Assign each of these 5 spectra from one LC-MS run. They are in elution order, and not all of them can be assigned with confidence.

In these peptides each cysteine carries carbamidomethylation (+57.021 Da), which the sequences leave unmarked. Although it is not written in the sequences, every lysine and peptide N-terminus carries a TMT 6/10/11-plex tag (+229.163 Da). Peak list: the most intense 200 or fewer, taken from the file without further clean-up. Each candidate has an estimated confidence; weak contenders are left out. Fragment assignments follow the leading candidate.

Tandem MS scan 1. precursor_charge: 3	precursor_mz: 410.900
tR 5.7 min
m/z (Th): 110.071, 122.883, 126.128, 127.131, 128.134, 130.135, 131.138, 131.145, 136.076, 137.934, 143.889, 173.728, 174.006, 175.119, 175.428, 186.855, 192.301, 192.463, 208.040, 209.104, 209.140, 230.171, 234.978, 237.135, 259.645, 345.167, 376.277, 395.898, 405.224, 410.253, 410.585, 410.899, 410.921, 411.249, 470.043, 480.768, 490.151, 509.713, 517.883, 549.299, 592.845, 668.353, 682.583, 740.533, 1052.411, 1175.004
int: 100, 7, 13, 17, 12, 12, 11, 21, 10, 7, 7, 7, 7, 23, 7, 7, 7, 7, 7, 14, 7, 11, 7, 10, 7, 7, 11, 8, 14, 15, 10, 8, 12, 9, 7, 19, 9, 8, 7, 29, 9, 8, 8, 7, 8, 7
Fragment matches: none
Candidate: no peptide assigned

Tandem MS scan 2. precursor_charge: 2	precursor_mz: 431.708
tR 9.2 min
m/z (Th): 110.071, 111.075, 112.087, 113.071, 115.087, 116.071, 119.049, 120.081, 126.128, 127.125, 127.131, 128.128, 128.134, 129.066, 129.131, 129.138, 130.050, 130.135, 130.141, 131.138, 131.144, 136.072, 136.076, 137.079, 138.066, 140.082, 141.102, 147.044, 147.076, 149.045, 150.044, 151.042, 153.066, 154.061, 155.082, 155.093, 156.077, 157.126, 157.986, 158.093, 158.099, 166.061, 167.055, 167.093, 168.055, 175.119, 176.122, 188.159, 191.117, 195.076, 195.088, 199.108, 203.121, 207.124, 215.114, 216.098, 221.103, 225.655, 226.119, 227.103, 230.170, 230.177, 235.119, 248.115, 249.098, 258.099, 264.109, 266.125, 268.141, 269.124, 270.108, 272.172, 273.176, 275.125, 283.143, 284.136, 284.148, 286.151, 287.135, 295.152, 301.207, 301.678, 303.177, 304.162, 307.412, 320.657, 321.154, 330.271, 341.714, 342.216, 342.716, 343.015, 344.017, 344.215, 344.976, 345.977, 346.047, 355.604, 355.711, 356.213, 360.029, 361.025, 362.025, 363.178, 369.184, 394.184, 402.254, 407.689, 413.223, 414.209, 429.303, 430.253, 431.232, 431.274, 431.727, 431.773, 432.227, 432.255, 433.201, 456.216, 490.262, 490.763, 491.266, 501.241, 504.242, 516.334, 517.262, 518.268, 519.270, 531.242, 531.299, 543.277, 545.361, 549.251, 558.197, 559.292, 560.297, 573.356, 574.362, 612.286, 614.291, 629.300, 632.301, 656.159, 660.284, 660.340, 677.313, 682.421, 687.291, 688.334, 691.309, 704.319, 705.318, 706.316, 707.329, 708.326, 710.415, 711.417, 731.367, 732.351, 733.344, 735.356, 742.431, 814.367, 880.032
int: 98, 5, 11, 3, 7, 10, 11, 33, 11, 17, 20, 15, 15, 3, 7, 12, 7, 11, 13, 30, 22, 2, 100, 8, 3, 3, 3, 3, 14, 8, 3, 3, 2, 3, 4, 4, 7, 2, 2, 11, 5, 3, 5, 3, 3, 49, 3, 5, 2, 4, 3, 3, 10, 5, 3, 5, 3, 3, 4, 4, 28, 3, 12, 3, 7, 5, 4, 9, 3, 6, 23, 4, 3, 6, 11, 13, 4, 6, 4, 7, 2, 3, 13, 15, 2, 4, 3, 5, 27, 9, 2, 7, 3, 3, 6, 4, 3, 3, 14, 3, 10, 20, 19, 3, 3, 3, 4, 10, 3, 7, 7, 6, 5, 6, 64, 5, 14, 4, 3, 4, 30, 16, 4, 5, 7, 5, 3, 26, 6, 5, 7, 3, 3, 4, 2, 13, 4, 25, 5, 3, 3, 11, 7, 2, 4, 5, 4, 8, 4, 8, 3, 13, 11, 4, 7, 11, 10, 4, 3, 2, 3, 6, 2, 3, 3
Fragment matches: none
Candidate: none found

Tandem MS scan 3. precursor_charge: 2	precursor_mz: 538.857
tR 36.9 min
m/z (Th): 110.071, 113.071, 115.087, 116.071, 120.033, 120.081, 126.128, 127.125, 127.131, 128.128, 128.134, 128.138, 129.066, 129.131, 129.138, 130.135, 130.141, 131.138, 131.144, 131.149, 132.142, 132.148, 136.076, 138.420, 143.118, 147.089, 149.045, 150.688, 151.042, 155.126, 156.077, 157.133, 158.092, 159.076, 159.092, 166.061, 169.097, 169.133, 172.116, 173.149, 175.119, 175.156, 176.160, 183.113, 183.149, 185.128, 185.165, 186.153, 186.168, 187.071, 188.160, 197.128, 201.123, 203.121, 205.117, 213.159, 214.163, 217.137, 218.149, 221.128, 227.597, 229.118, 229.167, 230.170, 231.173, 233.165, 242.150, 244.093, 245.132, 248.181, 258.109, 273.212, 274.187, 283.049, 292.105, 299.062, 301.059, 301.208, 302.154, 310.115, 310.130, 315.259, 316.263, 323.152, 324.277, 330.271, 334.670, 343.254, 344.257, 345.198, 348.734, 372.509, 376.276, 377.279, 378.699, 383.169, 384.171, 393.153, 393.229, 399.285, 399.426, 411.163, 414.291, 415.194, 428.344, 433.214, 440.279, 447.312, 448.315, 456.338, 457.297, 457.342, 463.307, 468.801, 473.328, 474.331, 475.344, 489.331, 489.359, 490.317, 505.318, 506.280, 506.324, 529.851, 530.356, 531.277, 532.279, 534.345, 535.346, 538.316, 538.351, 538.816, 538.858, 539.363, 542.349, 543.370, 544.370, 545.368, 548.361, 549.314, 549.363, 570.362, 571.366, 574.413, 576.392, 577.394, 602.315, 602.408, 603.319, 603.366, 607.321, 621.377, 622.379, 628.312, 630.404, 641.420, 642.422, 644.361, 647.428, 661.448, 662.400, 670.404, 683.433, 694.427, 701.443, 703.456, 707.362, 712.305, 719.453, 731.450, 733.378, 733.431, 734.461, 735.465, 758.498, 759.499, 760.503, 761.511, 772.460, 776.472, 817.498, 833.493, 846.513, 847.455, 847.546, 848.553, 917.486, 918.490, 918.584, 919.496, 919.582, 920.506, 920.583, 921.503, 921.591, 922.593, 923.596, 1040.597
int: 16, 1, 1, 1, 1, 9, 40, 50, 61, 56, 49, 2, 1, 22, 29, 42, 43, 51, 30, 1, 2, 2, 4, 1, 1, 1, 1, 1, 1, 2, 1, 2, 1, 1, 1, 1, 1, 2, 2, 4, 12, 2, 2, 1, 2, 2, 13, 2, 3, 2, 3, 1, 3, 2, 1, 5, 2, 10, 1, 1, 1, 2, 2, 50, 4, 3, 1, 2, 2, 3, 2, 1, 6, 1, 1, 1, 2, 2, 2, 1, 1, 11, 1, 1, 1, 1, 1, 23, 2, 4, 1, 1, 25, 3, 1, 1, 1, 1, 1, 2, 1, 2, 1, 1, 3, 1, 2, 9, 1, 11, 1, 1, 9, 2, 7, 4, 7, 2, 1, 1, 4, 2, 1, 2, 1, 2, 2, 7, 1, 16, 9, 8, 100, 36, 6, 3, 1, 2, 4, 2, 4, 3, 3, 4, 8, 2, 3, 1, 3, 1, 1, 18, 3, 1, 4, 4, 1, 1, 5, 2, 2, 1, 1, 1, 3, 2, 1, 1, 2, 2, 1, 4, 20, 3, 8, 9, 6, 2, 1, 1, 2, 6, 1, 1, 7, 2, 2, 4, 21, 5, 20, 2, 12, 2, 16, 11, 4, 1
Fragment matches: none
Candidate: unidentified

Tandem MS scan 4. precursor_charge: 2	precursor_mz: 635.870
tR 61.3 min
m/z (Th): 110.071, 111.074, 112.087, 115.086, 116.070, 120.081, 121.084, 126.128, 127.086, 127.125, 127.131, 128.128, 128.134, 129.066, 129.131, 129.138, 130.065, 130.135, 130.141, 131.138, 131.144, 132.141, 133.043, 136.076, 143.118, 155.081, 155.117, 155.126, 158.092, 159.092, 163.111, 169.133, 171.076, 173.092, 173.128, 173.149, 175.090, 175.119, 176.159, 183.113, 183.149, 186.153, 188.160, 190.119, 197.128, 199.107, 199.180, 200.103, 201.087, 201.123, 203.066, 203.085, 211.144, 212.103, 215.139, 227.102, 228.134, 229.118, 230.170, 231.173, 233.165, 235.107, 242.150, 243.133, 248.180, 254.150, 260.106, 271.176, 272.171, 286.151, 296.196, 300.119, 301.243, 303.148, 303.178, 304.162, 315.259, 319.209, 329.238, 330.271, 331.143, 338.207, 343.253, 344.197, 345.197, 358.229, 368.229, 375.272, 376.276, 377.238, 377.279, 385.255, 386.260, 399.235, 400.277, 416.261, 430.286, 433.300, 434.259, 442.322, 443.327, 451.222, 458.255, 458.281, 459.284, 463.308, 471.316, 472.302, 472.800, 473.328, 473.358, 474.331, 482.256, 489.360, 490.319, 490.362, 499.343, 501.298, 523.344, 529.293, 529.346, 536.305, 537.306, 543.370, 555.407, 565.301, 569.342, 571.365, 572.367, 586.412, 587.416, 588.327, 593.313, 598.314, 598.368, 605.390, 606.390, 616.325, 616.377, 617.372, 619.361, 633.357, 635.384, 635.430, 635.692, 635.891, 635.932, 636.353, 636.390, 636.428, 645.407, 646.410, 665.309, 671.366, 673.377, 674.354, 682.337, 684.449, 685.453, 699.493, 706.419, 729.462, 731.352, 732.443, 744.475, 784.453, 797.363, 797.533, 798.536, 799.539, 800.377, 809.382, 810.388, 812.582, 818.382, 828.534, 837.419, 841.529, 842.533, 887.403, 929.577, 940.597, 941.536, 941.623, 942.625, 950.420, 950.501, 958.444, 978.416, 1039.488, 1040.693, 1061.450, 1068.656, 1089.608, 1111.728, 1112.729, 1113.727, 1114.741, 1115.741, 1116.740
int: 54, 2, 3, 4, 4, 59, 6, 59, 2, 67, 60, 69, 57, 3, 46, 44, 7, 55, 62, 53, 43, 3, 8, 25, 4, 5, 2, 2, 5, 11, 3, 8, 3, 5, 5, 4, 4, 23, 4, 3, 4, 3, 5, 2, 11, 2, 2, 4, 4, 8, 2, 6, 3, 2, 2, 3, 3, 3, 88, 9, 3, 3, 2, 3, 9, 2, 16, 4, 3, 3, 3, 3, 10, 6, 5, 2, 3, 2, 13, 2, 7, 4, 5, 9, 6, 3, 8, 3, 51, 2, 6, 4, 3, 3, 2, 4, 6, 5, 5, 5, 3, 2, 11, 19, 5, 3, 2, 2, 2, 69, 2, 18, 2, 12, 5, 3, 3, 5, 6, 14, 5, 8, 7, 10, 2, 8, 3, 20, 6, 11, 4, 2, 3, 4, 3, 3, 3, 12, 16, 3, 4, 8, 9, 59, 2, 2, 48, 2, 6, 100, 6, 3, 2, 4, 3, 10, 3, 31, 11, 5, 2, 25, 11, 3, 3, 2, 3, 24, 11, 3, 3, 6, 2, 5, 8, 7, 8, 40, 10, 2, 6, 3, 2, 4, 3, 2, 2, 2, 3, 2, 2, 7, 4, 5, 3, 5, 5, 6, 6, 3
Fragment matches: none
Candidate: no peptide assigned

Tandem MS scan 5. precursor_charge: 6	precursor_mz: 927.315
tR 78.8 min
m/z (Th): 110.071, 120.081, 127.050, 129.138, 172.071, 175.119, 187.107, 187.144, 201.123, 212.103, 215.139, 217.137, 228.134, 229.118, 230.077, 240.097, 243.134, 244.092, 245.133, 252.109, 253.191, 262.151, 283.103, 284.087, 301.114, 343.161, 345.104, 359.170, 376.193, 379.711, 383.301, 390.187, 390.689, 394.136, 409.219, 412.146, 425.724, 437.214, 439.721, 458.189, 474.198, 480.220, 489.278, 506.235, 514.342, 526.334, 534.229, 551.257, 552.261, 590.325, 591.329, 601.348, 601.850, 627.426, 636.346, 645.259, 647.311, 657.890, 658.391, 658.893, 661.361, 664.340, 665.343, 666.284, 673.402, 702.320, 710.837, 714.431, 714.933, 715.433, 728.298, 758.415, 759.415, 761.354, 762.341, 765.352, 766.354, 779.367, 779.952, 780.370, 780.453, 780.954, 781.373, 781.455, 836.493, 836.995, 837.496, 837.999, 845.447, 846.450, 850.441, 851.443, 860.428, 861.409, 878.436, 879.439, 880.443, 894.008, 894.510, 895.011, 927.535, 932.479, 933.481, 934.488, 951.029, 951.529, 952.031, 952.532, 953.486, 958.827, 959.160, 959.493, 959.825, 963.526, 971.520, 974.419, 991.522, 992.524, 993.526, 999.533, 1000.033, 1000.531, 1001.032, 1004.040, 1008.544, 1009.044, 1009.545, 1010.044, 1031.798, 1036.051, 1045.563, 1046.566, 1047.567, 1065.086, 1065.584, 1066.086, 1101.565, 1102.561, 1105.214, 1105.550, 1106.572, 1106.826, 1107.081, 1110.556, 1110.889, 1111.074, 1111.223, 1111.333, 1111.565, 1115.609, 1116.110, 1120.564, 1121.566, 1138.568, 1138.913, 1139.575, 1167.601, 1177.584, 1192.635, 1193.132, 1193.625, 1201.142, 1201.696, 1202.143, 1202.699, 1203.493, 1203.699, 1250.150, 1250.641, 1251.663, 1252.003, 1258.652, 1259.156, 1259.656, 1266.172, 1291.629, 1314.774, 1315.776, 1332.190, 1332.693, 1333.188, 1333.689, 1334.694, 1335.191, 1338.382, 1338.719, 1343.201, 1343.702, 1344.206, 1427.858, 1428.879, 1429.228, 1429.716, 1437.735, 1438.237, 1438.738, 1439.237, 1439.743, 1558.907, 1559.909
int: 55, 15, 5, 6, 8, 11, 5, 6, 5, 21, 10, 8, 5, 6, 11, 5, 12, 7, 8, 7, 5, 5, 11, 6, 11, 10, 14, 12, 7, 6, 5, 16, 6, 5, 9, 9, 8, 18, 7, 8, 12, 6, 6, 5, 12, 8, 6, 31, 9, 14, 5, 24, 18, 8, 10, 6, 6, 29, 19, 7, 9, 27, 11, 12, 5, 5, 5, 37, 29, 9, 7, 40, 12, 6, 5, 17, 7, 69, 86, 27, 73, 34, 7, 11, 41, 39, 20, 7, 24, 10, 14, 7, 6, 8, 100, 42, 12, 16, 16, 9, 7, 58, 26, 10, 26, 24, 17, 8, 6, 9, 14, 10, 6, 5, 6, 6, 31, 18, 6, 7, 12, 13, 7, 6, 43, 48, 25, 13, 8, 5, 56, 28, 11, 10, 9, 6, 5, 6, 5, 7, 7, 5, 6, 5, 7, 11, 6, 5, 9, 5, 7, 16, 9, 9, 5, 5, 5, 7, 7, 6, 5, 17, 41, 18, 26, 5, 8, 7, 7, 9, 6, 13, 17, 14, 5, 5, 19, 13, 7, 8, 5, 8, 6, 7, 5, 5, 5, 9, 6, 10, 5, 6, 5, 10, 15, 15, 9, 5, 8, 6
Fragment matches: none
Candidate: not identified

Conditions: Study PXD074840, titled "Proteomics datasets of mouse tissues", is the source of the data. The sample derives from Mus musculus. Tissue lysis in RIPA, acetone precipitation, trypsin digestion, TMT11plex labelling, ZIC-HILIC glycopeptide enrichment; Vanquish Neo nanoLC, Orbitrap Exploris 240, DDA stepped HCD. Recorded for this sample: strain: C57BL/6N; sex: male and female mixed in TMT set. The protein sample was treated with trypsin for digestion. The measurements used Orbitrap Exploris 240 as the mass spectrometer and HCD for fragmentation.